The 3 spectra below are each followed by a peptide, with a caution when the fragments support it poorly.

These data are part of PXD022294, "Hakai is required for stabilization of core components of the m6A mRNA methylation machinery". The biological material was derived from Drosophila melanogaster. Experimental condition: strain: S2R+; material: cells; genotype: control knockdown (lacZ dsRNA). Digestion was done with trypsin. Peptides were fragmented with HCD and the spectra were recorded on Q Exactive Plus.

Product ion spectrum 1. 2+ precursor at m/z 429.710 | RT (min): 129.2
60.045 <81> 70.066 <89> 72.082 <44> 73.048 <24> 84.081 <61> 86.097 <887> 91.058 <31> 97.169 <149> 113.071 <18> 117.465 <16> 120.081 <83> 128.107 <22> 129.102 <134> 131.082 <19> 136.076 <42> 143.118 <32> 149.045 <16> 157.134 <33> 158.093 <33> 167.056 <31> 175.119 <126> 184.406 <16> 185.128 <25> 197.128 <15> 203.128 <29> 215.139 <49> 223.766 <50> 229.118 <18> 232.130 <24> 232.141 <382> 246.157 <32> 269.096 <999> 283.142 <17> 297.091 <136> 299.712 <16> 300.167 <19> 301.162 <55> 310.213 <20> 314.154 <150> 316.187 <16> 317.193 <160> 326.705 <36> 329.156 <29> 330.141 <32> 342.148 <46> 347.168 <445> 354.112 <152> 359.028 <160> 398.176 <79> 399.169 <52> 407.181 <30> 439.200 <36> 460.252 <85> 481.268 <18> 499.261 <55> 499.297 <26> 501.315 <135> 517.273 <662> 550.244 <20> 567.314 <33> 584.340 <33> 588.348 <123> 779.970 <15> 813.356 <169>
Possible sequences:
- C[Nethylmaleimide]LGLN[Deamidated]GR (prob. 99%)
Molecular formula: C35H59N11O12S; Cleavages seen: 5 of 6; Species: Drosophila melanogaster; Residues the ladder does not order: C1-L2
Ions assigned:
  86.097 immonium L/I
  517.273 y5
  347.168 y3
  232.141 y2
  314.154 a2
  175.119 y1
  460.252 y4
  399.169 b3
  342.148 b2
  158.093 y1-NH3
  330.141 y3-NH3
  329.156 y3-H2O
  229.118 internal-LN[Deamidated]

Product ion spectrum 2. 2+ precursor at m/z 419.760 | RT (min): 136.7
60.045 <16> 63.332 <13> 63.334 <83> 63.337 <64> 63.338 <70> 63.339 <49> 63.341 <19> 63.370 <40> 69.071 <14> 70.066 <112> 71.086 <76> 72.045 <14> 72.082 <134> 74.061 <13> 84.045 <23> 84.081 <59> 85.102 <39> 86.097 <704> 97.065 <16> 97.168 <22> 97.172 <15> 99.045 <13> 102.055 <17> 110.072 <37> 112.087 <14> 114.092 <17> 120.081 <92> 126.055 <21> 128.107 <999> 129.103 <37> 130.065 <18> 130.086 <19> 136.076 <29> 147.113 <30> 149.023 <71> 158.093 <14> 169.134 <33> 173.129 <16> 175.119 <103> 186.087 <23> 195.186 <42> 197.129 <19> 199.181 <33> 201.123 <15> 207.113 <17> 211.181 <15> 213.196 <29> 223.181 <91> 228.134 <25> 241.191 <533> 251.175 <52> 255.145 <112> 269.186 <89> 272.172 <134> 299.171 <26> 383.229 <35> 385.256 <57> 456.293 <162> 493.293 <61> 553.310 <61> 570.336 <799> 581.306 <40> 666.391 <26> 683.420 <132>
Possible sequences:
- [Acetyl]-LINAIPR (prob. 85%)
Molecular formula: C38H67N11O10; Cleavages seen: 6 of 6; Species: Drosophila melanogaster; Residues the ladder does not order: none
Ions assigned:
  128.107 a1
  570.336 y5
  86.097 immonium L/I
  241.191 a2
  456.293 y4
  272.172 y2
  683.420 y6
  255.145 y2-NH3
  70.066 immonium P
  175.119 y1
  269.186 b2
  553.310 y5-NH3
  385.256 y3
  251.175 b2-H2O
  383.229 b3
  299.171 internal-INA
  666.391 y6-NH3
  228.134 internal-IN
  186.087 internal-NA
  112.087 immonium R-NH3
  158.093 y1-NH3

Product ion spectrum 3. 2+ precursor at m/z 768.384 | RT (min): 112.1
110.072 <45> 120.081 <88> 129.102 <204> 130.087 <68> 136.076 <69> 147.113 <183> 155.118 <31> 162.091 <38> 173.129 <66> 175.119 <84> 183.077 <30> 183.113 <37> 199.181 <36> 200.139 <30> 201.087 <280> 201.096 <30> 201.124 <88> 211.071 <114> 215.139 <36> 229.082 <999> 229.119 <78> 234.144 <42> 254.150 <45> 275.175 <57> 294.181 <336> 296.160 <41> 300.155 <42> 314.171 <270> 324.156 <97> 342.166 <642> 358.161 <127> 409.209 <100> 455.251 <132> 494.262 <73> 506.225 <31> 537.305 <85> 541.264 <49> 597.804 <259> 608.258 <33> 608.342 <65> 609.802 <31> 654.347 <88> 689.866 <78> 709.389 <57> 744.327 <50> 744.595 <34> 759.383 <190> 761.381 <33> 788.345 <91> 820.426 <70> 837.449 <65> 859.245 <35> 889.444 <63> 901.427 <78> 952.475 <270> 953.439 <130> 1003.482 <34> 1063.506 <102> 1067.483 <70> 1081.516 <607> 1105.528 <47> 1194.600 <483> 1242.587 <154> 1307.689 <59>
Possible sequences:
- [Acetyl]-DALIEDQTAKDFK (prob. 80%)
Ions assigned:
  229.082 b2
  342.166 b3
  1081.516 y9
  1194.600 y10
  294.181 y2
  201.087 a2
  952.475 y8
  314.171 a3
  597.804 y10²⁺
  129.102 y1-H2O
  759.383 parent-H2O²⁺
  147.113 y1
  1242.587 b11
  455.251 b4
  358.161 internal-IED
  211.071 b2-H2O
  1063.506 y9-H2O
  409.209 y3
  324.156 b3-H2O
  654.347 y11²⁺
  120.081 immonium F
  537.305 y4
  689.866 y12²⁺
  820.426 y7-NH3
  130.087 y1-NH3
  608.342 y5
  837.449 y7
  1307.689 y11
  709.389 y6
  541.264 y9²⁺
  200.139 internal-AK